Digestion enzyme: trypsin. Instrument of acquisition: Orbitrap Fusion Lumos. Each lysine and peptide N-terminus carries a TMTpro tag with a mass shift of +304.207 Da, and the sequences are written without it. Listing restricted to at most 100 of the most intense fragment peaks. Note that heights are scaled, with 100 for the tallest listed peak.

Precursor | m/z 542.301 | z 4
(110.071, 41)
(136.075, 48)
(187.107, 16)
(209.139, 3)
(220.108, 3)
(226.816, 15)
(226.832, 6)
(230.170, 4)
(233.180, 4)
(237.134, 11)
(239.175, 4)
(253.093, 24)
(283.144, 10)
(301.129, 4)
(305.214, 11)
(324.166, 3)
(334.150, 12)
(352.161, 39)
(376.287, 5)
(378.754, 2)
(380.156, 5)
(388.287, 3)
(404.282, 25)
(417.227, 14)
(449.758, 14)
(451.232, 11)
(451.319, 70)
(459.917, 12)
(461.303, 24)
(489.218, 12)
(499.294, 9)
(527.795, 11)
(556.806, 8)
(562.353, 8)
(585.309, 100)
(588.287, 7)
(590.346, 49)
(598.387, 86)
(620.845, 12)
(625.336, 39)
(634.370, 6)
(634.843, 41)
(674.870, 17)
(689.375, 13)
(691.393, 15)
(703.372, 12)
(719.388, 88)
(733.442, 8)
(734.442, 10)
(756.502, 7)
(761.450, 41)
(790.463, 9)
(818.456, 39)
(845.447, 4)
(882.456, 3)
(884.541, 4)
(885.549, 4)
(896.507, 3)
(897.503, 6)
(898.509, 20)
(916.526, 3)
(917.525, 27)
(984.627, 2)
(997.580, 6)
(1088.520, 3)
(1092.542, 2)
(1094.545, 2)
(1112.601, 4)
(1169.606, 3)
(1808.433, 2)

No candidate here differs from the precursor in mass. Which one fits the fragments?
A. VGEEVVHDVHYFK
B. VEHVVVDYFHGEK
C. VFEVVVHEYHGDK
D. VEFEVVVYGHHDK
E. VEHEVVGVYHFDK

A
Per candidate, the matched b and y ions number 23 for A, 2 for B, 2 for C, 3 for D and 12 for E.

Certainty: 0.99
Peak identities: {"y1 +K": 451.319, "y2 +F": 598.387, "y3 +Y": 761.450, "y4 +H": 898.509, "y4++": 449.758, "y5 +V": 997.580, "y5++": 499.294, "y6 +D": 1112.601, "y6++": 556.806, "y7++ +H": 625.336, "y7+++": 417.227, "y8++ +V": 674.870, "b1 +V": 404.282, "b2 +G": 461.303, "b3 +E": 590.346, "b4 +E": 719.388, "b5 +V": 818.456, "b6 +V": 917.525, "b7++ +H": 527.795, "b8 +D": 1169.606, "b8++": 585.309, "b9++ +V": 634.843, "b10++ +H": 703.372, "a1": 376.287, "a3": 562.353, "a4": 691.393, "a5": 790.463, "internal-VH-CO": 209.139, "internal-VH": 237.134, "internal-HD": 253.093, "internal-HY": 301.129, "internal-VHD": 352.161, "internal-VVHD": 451.232, "internal-HDVH": 489.218, "Imm-H": 110.071, "Imm-Y": 136.075, "tag ion": 305.214}